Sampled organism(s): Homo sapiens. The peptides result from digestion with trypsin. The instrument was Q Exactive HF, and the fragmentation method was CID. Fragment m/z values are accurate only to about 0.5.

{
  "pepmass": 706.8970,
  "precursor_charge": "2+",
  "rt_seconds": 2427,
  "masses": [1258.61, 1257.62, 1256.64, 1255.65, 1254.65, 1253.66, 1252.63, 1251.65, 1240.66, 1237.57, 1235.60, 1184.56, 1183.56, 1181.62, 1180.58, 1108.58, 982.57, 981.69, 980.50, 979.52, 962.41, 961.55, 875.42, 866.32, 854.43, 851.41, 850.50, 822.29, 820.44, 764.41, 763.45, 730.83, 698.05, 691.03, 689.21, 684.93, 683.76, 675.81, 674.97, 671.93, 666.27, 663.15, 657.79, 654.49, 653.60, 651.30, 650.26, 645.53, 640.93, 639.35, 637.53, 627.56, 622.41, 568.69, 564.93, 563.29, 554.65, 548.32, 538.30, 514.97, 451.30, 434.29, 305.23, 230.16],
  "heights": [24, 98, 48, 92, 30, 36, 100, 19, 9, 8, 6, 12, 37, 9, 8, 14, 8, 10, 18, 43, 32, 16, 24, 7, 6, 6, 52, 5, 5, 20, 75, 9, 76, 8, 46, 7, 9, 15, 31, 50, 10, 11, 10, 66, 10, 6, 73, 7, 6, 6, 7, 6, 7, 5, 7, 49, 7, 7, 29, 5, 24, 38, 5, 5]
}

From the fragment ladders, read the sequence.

Since the precursor at m/z 706.8970 has charge 2+, its neutral mass is 1411.779 Da.

For the y series, read from the C-terminus and start from water plus a proton (19.018):
y1 451.30: +432.28 = K(+304.21)
y2 538.30: +87.00 = S
y3 666.27: +127.97 = Q
y4 763.45: +97.18 = P
y5 850.50: +87.05 = S
y6 979.52: +129.02 = E
Last y -> MH+ (whole peptide): 433.27 = E with the terminal +304.21

b fragments, read from the N-terminus, starting with one proton (1.007):
b1 434.29: +433.28 = E with the terminal +304.21
b2 563.29: +129.00 = E
b3 650.26: +86.97 = S
b5 875.42: +225.16 = possibly P + Q (order not shown)
b6 962.41: +86.99 = S
MH+ minus water minus the last b ion: 432.37 = K(+304.21)

The matched sequence, [TMTpro]-EESPQSK[TMTpro], has a theoretical mass of 1411.780 Da.

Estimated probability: 99%
Ions assigned:
m/z 434.29: b(1)
m/z 451.30: y(1)
m/z 538.30: y(2)
m/z 563.29: b(2)
m/z 622.41: a(3)
m/z 650.26: b(3)
m/z 651.30: b(3) iso1
m/z 666.27: y(3)
m/z 698.05: p-H2O++
m/z 763.45: y(4)
m/z 764.41: y(4) iso1
m/z 850.50: y(5)
m/z 851.41: y(5) iso1
m/z 875.42: b(5)
m/z 961.55: y(6)-H2O
m/z 962.41: b(6)
m/z 979.52: y(6)
m/z 980.50: y(6) iso1